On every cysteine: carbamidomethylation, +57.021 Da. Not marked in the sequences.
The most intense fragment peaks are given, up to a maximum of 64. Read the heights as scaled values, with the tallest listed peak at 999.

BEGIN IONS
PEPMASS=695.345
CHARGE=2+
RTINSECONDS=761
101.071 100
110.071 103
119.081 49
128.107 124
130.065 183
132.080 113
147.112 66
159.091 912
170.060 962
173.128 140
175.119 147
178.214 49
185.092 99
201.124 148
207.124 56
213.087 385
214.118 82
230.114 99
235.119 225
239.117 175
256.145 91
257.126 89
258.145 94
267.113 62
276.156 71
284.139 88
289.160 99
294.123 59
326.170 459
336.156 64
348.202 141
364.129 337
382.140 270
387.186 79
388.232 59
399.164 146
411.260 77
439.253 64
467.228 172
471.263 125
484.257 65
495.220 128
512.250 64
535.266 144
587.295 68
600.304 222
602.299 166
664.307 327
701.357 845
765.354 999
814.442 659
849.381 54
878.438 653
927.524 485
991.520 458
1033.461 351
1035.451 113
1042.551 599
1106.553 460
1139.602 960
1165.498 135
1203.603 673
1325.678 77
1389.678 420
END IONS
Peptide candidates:
  WPDLLTEM(ox)VNR | confident
Chemical formula: C61H96N16O19S
Bonds covered: 10 of 10
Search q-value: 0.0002
Neutral mass: 1388.675 Da
Residues the ladder does not order: none
Assignments:
159.091 → imm(W)
175.119 → y(1)
256.145 → a(2)
284.139 → b(2)
289.160 → y(2)
326.170 → internal PDL
388.232 → y(3)
399.164 → b(3)
439.253 → internal PDLL
471.263 → y(4)-CH4SO
484.257 → a(4)
512.250 → b(4)
535.266 → y(4)
600.304 → y(5)-CH4SO
602.299 → y(10)²⁺
664.307 → y(5)
701.357 → y(6)-CH4SO
765.354 → y(6)
814.442 → y(7)-CH4SO
878.438 → y(7)
927.524 → y(8)-CH4SO
991.520 → y(8)
1042.551 → y(9)-CH4SO
1106.553 → y(9)
1139.602 → y(10)-CH4SO
1203.603 → y(10)
1389.678 → precursor

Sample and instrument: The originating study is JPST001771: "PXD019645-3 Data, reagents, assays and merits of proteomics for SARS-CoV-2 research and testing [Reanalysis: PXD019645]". The peptides come from proteins digested with trypsin. MS/MS acquired on Orbitrap Fusion Lumos.